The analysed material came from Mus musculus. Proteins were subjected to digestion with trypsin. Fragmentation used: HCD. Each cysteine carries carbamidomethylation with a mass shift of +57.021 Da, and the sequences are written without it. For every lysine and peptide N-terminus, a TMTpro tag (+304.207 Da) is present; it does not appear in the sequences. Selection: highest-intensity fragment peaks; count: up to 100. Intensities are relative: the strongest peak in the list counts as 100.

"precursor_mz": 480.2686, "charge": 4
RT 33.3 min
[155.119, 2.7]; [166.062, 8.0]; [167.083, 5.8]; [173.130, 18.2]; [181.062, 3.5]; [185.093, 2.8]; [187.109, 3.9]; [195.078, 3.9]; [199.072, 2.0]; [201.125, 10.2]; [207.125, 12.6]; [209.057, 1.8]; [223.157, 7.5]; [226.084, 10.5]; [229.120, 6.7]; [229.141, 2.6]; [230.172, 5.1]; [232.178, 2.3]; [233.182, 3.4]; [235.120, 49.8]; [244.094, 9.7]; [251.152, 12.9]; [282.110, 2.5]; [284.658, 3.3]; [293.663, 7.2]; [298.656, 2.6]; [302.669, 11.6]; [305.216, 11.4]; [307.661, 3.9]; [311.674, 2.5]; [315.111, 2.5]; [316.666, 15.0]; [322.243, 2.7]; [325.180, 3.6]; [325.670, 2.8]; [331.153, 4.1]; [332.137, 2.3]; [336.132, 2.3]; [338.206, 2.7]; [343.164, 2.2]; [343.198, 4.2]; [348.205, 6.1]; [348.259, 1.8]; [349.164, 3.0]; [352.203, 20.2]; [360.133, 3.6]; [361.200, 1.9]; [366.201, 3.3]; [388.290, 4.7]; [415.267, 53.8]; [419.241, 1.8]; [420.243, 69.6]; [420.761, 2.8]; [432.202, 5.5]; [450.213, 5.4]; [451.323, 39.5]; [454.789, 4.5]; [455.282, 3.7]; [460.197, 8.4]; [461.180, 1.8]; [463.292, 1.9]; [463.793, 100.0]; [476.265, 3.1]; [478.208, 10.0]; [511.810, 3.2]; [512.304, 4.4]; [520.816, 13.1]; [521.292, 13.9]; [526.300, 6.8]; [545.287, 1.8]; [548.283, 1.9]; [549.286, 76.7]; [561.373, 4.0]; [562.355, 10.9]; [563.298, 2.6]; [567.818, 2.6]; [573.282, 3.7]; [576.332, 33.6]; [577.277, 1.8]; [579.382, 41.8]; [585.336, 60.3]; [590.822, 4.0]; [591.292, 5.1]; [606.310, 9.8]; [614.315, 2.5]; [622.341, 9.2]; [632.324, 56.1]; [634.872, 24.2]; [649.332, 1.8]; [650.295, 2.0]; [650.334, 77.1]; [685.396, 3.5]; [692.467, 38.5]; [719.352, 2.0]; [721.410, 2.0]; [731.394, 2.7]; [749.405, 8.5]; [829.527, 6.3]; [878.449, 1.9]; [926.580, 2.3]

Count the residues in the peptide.
Number of residues: 11.

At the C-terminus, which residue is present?
Lysine, K.

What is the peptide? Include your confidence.
DETVENPHLQK (very strong)

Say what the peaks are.
173.130 (internal-TV-CO) | 201.125 (internal-TV) | 207.125 (internal-PH-CO) | 223.157 (internal-HL-CO) | 226.084 (internal-EN-H2O) | 229.120 (internal-VE) | 235.120 (internal-PH) | 244.094 (internal-EN) | 251.152 (internal-HL) | 305.216 (cleaved tag) | 343.164 (internal-VEN) | 348.205 (internal-PHL) | 349.164 (internal-NPH) | 415.267 (y4++) | 420.243 (b1) | 451.323 (y1) | 455.282 (y5-NH3++) | 463.793 (y5++) | 476.265 (internal-PHLQ) | 478.208 (internal-ENPH) | 512.304 (y6-NH3++) | 520.816 (y6++) | 521.292 (a2) | 549.286 (b2) | 561.373 (y2-H2O) | 562.355 (y2-NH3) | 576.332 (y7-H2O++) | 579.382 (y2) | 585.336 (y7++) | 622.341 (a3) | 632.324 (b3-H2O) | 634.872 (y8++) | 650.334 (b3) | 685.396 (y9++) | 692.467 (y3) | 721.410 (a4) | 731.394 (b4-H2O) | 749.405 (b4) | 829.527 (y4) | 878.449 (b5) | 926.580 (y5)

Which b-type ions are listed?
b1, b2, b3, b4 and b5.